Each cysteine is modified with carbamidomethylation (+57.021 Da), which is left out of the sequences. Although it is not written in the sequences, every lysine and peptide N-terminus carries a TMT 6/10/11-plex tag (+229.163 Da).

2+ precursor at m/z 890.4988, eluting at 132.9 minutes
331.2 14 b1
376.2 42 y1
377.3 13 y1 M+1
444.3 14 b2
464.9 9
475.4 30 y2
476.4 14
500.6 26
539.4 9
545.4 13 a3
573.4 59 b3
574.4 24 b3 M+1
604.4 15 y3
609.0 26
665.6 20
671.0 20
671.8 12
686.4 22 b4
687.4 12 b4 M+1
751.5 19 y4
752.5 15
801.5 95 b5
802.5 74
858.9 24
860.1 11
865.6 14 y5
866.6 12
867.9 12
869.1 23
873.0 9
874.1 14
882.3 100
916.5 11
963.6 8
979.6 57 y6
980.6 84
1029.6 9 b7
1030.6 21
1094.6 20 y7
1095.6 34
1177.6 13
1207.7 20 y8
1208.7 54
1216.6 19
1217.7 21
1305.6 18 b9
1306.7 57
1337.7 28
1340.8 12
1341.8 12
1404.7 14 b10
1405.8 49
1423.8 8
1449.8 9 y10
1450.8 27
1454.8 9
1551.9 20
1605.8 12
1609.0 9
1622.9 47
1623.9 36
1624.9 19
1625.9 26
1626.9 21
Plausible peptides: {"TLQ[+0.9840]LDNNFEVK": "99%"}
Modifications: deamidation on Q3
Chemical formula: C74[13C]8H132N16[15N]2O25
Mass error: +0.6 ppm
Bonds covered: 10 of 10
Source protein: Pre-mRNA-processing factor 19 (PRPF19, Q9UMS4)
Location: 429-439
Observed mass: 1778.983 Da

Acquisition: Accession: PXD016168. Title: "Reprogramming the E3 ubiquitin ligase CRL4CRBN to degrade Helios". The origin of the sample is Homo sapiens. Recorded for this sample: run type: fraction series; strain: Jurkat; material: cells; health: T-cell acute lymphoblastic leukemia cell line; time: 4 hours; tmt channels: vehicle (DMSO) x3, ALV1 1 µM, ALV2 1 µM; fraction: 24. Digestion of the proteins employed trypsin. Acquisition: CID on Orbitrap Fusion Lumos. Fragment m/z values are accurate only to about 0.5.